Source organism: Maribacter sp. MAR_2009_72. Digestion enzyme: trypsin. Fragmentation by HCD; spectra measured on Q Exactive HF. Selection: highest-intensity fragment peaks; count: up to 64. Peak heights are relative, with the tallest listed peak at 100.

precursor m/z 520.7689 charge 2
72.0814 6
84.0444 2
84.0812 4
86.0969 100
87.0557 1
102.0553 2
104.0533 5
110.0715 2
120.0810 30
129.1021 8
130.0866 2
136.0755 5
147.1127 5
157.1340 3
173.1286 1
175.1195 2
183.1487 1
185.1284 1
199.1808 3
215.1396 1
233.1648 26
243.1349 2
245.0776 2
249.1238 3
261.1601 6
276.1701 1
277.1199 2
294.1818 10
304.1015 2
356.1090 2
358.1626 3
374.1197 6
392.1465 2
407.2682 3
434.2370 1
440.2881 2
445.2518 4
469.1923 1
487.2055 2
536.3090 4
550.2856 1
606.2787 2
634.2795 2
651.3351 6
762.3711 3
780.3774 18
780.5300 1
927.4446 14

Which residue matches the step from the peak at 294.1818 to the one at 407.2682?
Measured gap 113.0864 versus residue mass 113.0841: a match to leucine or isoleucine (L/I).

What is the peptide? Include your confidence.
IFEDELFK
Confidence in the match: 99%

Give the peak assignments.
84.0444 is imm(E-H2O); 84.0812 is imm(K-NH3); 86.0969 is imm(L/I); 102.0553 is imm(E); 120.0810 is imm(F); 129.1021 is y1-H2O; 130.0866 is y1-NH3; 147.1127 is y1; 215.1396 is internal EL-CO; 233.1648 is a2; 243.1349 is internal EL; 245.0776 is internal ED; 249.1238 is internal FE-CO; 261.1601 is b2; 276.1701 is y2-H2O; 277.1199 is internal FE; 294.1818 is y2; 356.1090 is internal EDE-H2O; 358.1626 is internal DEL; 374.1197 is internal EDE; 392.1465 is internal FED; 407.2682 is y3; 487.2055 is internal EDEL; 536.3090 is y4; 651.3351 is y5; 762.3711 is y6-H2O; 780.3774 is y6; 927.4446 is y7

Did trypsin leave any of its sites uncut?
None were missed.